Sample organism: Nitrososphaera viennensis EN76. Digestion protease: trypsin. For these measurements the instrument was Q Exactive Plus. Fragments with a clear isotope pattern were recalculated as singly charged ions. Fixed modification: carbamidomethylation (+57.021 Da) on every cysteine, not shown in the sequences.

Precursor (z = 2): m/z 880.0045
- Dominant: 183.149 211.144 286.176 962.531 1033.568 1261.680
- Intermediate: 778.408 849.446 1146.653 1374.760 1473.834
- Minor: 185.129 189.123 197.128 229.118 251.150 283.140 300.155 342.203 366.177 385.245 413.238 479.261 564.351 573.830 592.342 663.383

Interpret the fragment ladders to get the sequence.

Precursor record: m/z 880.0045 | charge 2+ | neutral mass 1757.994 Da.

We read the y series from the C-terminus, starting from water plus a proton (19.018):
y2 189.123: +170.105 = maybe A + V, or G + L/I; order not shown
y3 286.176: +97.053 = P
y4 385.245: +99.069 = V
Remaining mass between the last y ion and MH+: 1373.76 = a gap, left open

From the N-terminus, the b series, with one proton (1.007) as its origin:
b2 251.150: +250.143 = maybe H + L/I; order not shown
b3 366.177: +115.027 = D
b4 479.261: +113.084 = L/I
b5 592.342: +113.081 = L/I
b6 663.383: +71.041 = A
b7 778.408: +115.025 = D
b8 849.446: +71.038 = A
b9 962.531: +113.085 = L/I
b10 1033.568: +71.037 = A
b11 1146.653: +113.085 = L/I
b12 1261.680: +115.027 = D
b13 1374.760: +113.080 = L/I
b14 1473.834: +99.074 = V
From the end of the b ladder to the whole peptide (MH+, less water): 267.16 = a gap, left open

These singly charged ions give only part of the sequence: {250.143}DLLADALALDLVP{170.105}. Read L as L or I.

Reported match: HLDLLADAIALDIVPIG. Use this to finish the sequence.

- HL: calculated 250.143, observed 250.143
- IG: calculated 170.106, observed 170.105
Total: 1757.993 Da calculated, 1757.994 Da from the precursor.

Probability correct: 99%
Fragment ions:
286.176,y3
183.149,int(PI-CO)
211.144,int(PI)
1261.680,b12
1033.568,b10
962.531,b9
849.446,b8
1473.834,b14
1374.760,b13
778.408,b7
1146.653,b11
300.155,int(LAD)
189.123,y2
592.342,b5
663.383,b6
385.245,y4
413.238,int(DLLA)
479.261,b4
185.129,int(LA)
251.150,b2
197.128,int(VP)
573.830,b11(2+)
229.118,int(LD)
342.203,int(LDL)
366.177,b3
564.351,a5